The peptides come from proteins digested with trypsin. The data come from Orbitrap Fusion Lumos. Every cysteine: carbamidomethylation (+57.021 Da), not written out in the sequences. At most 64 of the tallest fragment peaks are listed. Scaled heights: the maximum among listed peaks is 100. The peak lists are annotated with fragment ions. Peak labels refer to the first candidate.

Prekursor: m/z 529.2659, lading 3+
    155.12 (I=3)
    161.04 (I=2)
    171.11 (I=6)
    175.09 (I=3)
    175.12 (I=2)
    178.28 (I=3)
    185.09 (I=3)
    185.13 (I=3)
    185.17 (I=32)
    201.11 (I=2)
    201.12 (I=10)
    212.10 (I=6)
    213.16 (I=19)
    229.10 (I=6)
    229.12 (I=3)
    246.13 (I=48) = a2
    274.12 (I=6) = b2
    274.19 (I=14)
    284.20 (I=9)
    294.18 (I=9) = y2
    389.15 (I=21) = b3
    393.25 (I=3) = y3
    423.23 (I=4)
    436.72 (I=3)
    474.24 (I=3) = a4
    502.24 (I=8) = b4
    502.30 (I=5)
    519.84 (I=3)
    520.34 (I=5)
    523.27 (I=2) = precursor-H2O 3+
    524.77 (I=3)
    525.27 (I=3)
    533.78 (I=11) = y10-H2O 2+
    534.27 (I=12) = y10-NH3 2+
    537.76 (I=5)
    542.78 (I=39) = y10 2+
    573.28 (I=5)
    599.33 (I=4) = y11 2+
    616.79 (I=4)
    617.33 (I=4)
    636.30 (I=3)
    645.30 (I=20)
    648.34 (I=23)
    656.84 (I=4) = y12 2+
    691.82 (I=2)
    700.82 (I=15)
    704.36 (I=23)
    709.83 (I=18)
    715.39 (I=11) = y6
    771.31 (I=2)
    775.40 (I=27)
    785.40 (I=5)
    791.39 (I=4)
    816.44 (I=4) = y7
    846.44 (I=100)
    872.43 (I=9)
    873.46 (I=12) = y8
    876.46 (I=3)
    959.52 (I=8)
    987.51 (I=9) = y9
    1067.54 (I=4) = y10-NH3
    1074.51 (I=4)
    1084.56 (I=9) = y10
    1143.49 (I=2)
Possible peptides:
1) CIDLPNGTGQHVFK, probability 0.99
Monoisotopic mass: 1584.7719 Da | Intensity explained: 33% | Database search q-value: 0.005 | Stretches of unproven order: C1-I2, G9-H11, F13-K14